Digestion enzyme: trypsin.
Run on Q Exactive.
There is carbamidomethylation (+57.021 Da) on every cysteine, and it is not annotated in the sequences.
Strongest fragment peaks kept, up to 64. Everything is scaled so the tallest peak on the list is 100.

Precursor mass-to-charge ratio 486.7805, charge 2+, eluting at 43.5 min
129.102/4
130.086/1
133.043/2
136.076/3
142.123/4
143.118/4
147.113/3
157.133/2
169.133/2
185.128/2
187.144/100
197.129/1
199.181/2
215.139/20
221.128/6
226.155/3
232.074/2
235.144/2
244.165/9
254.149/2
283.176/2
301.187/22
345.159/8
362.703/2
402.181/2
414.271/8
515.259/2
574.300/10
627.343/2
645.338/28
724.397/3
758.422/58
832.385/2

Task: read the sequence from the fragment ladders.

Neutral precursor mass: 971.546 Da, from m/z 486.7805 at charge 2+.

With water plus a proton (19.018) as the starting point, the y ladder from the C-terminus reads:
y1 147.113: +128.095 = K
y2 244.165: +97.052 = P
y3 301.187: +57.022 = G
y4 414.271: +113.084 = L/I
y5 574.300: +160.029 = C(+57.02)
y6 645.338: +71.038 = A
y7 758.422: +113.084 = L/I
From the final y ion to the full peptide (MH+): 214.13 = maybe L/I + T; order not shown

The steps fix {214.13}LACLGPK, where a mass stands for residues that they leave open. L = Leu or Ile.

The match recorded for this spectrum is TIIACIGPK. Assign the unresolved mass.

TI weighs 214.132, for the gap of 214.13.
Whole peptide: calculated 971.547 Da, measured 971.546.

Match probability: 0.99
Peak identities: {"y(1)": 147.113, "y(2)": 244.165, "y(3)": 301.187, "y(4)": 414.271, "y(5)": 574.300, "y(6)": 645.338, "y(7)": 758.422, "b(2)": 215.139, "y(1)-H2O": 129.102, "y(1)-NH3": 130.086, "y(2)-H2O": 226.155, "y(3)-H2O": 283.176, "b(2)-H2O": 197.129, "a(2)": 187.144, "IA-CO internal": 157.133, "IA internal": 185.128, "AC internal": 232.074, "IAC internal": 345.159, "ACIG internal": 402.181, "immonium C(cam)": 133.043}